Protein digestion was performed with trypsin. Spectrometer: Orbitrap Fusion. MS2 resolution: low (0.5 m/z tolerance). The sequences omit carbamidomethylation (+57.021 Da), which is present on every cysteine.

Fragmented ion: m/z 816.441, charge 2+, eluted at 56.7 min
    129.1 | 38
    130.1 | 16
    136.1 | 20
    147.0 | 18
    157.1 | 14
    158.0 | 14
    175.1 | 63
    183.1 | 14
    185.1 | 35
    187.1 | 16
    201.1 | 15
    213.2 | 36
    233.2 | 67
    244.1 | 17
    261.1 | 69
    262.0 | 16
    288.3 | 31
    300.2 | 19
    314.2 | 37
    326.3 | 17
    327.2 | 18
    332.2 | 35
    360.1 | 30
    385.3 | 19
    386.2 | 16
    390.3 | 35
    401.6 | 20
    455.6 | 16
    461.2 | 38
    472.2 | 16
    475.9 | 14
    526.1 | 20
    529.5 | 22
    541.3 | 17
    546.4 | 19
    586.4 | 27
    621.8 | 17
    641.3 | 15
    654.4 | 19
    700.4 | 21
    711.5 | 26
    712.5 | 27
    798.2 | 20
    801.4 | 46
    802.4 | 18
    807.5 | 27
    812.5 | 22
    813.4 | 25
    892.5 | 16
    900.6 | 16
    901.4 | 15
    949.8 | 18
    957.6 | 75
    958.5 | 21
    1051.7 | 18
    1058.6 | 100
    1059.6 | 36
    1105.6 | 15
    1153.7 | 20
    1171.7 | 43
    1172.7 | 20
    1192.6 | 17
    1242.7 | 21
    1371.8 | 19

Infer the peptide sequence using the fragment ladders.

The precursor ion (m/z 816.441, charge 2+) has a neutral mass of 1630.867 Da.

We read the y series from the C-terminus, starting from water plus a proton (19.018):
y1 175.1: +156.1 = R
y3 360.1: +185.0 = a gap consistent with A + N, or G + K/Q
y5 586.4: +226.3 = a gap consistent with E + P, or L/I + L/I
y6 700.4: +114.0 = N
y7 801.4: +101.0 = T
y8 900.6: +99.2 = V
y9 957.6: +57.0 = G
y10 1058.6: +101.0 = T
y11 1171.7: +113.1 = L/I
y12 1242.7: +71.0 = A
y13 1371.8: +129.1 = E
From: last y ion; to: whole peptide (MH+); difference: 260.1 = a gap consistent with E + M, or F + L/I, or L/I + M(+15.99), or P + Y

Starting from a proton (1.007), the b series reads from the N-terminus:
b2 261.1: +260.1 = a gap consistent with E + M, or F + L/I, or L/I + M(+15.99), or P + Y
b3 390.3: +129.2 = E
b4 461.2: +70.9 = A

These steps get as far as [gap 260.1]EALTGVTN[gap 226.3][gap 185.0]R, leaving the gaps open. Leu and Ile weigh the same, so both are written L.

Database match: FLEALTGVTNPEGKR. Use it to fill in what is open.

260.1: FL, 260.152 by calculation
226.3: PE, 226.095 by calculation
185.0: GK, 185.116 by calculation
The peptide's calculated mass is 1630.868 Da.

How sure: very high
Peak assignments:
y(1)-18 157.1
y(1) 175.1
a(2) 233.2
b(2) 261.1
y(3) 360.1
b(3) 390.3
b(4) 461.2
y(4)-17 472.2
a(5) 546.4
y(5) 586.4
y(12)^2+ 621.8
y(6) 700.4
y(7) 801.4
y(7) iso1 802.4
precursor-18^2+ 807.5
b(8)-18 813.4
y(8) 900.6
y(9) 957.6
y(9) iso1 958.5
y(10) 1058.6
y(10) iso1 1059.6
y(11)-18 1153.7
y(11) 1171.7
y(11) iso1 1172.7
y(12) 1242.7
y(13) 1371.8